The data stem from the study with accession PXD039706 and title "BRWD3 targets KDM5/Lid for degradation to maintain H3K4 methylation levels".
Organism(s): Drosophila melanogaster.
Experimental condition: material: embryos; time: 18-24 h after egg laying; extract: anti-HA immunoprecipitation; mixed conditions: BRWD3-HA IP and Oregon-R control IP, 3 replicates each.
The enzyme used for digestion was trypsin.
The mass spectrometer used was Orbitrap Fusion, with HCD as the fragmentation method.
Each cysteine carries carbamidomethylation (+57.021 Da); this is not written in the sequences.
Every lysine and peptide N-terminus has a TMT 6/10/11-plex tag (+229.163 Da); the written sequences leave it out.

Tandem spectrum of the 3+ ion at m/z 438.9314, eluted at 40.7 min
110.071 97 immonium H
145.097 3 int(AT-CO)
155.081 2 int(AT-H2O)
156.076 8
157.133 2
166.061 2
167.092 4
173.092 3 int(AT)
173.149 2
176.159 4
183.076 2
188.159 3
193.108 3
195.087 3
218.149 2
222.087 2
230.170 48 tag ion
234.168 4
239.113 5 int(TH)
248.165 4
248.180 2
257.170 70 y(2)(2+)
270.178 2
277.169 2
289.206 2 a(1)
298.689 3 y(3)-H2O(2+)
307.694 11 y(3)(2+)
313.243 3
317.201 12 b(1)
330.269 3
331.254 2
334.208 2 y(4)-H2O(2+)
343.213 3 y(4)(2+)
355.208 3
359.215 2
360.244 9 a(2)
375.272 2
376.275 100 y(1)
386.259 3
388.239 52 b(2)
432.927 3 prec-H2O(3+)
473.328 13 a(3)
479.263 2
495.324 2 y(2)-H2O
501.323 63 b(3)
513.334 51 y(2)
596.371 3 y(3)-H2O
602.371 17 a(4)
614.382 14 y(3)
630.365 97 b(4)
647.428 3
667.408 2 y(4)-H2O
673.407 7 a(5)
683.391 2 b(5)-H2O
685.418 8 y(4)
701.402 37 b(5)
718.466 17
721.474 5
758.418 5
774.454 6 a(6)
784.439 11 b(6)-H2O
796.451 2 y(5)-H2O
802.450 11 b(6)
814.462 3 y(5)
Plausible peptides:
- SALEATHK, probability 99%
Modified residues: only the fixed ones | Formula: C52[13C]8H101N13[15N]2O17 | Calculated mass: 1313.7709 Da | Matched intensity: 89% | Protein: Alcohol dehydrogenase class-3 (Fdh, P46415) | Residues: 282-289 | Neutral mass: 1313.772 Da | Order not fixed by the main ion series: none